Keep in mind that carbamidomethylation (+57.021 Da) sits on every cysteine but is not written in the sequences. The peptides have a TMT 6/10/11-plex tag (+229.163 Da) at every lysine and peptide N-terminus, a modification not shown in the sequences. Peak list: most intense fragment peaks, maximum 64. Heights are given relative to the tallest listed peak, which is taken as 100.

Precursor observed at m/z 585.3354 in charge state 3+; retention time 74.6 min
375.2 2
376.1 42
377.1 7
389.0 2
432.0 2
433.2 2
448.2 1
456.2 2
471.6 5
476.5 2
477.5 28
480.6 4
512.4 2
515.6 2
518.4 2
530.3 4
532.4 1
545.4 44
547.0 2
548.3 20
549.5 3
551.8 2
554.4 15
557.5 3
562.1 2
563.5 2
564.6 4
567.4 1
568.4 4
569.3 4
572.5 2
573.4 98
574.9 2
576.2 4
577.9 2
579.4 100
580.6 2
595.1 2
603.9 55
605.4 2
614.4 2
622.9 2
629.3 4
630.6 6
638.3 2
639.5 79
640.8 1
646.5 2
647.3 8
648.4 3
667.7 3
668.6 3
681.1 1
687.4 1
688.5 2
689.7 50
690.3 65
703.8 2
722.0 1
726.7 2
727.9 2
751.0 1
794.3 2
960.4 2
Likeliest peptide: AMPTGTATFVATK (confident)
Precursor mass error: -0.4 ppm
Share of listed intensity explained: 65%
Bond coverage: 5 of 12
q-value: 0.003
Source protein: Transforming growth factor-beta receptor-associated protein 1 (Tgfbrap1, Q3UR70)
Residues: 55-67
Species: Mus musculus
Order not fixed by the main ion series: A1-T8
Fragment matches: y1 at 376.1, y1 M+1 at 377.1, y2 at 477.5, y3-H2O at 530.3, b9-H2O++ at 545.4, y3 at 548.3, b9++ at 554.4, prec-H2O+++ at 579.4, b10++ at 603.9, y4-H2O at 629.3, b11++ at 639.5, y4 at 647.3, y4 M+1 at 648.4, b12++ at 690.3, y5 at 794.3

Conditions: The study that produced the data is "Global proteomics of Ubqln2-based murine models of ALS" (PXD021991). The study covers Homo sapiens and Mus musculus. Conditions of this sample: material: hippocampus; tmt channels: Ubqln2 knockout and wild type littermates mixed; method: TMT10-plex SPS-MS3, Orbitrap Fusion; fraction: 2. Enzyme used for proteolysis: trypsin. Fragmentation by CID. Fragment m/z values are accurate only to about 0.5.